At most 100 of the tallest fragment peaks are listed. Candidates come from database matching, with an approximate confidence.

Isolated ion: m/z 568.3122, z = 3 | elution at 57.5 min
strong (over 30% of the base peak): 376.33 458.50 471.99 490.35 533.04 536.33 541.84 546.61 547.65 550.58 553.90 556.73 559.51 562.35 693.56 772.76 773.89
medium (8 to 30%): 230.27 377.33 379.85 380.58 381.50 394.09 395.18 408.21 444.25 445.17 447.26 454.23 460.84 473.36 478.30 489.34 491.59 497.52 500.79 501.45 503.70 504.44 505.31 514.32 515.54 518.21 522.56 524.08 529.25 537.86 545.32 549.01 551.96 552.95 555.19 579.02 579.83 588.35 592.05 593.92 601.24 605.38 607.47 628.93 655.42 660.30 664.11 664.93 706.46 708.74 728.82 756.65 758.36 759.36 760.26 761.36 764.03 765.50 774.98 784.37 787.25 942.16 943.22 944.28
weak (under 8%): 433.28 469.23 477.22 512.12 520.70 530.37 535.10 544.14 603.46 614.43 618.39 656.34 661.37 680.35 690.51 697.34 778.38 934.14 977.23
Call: (tmt)-SC(cam)DPPGVTGLNK(tmt)
Probability correct: 0.99
Elemental formula: C67[13C]8H125N17[15N]2O23S; Precursor mass error: +1.3 ppm; Matched intensity: 26%; Observed mass: 1701.915 Da; Residues whose order the peaks leave open: S1-C2, P4-V7
Peak annotations: y1 (376.33) | y2 (490.35) | y3 (603.46) | y4 (660.30) | y9^2+ (556.73) | b2 (477.22) | b7^2+ (471.99) | b8^2+ (522.56) | b9^2+ (550.58) | b10^2+ (607.47) | b9-H2O^2+ (541.84) | precursor-H2O^3+ (562.35) | y1 13C (377.33)

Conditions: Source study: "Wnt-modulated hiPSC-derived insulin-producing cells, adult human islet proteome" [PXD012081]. Sample origin: Homo sapiens. Proteins were digested with trypsin. Fragmentation was carried out by CID, with Orbitrap Fusion as the instrument. Fragments were measured at unit resolution, so match them within 0.5 m/z.